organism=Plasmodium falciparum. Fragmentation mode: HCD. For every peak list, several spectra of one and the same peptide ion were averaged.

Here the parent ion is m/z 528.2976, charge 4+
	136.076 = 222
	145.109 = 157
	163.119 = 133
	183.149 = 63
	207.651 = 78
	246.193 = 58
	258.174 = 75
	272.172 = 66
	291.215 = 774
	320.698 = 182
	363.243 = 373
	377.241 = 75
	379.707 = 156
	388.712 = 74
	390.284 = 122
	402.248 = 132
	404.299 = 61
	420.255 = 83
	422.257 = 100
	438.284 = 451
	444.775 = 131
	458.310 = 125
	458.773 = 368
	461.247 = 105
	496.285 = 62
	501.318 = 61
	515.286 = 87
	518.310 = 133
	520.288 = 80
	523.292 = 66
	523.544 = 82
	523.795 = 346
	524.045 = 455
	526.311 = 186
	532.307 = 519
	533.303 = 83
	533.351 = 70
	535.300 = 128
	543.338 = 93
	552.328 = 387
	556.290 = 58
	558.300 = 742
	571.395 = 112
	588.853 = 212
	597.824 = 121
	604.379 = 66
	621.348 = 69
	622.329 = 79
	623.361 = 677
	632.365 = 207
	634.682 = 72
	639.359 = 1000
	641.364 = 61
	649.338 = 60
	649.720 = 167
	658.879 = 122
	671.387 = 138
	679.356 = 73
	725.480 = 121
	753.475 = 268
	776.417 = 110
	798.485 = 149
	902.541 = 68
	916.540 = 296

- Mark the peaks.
  291.215 (y1); 438.284 (y2); 552.328 (y3); 639.359 (y4); 776.417 (y5); 388.712 (y5 2+); 597.824 (y9 2+); 679.356 (y10 2+); 207.651 (b2 2+); 543.338 (b3); 272.172 (b3 2+); 320.698 (b4 2+); 753.475 (b5); 377.241 (b5 2+); 916.540 (b6); 458.773 (b6 2+); 532.307 (b7 2+); 588.853 (b8 2+); 632.365 (b9 2+); 520.288 (b12 3+); 558.300 (b13 3+); 535.300 (y3-NH3); 621.348 (y4-H2O); 622.329 (y4-NH3); 379.707 (y5-H2O 2+); 515.286 (y8-H2O 2+); 526.311 (b3-NH3); 623.361 (b4-NH3); 658.879 (b10-H2O 2+); 725.480 (a5); 523.795 (precursor-H2O 4+); 524.045 (precursor-NH3 4+); 496.285 (internal REPI); 136.076 (immonium Y); 145.109 (intact tag)

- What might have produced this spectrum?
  {"[iTRAQ4plex]-IREPIYFLSAHSNFK[iTRAQ4plex]": 0.99}

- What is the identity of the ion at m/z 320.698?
  The m/z 320.698 peak is b4 2+, meaning the first 4 residues (IREP), charge 2+.

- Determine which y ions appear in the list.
  y1, y2, y3, y4, y5, y9 and y10.

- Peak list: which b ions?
  b2, b3, b4, b5, b6, b7, b8, b9, b12 and b13.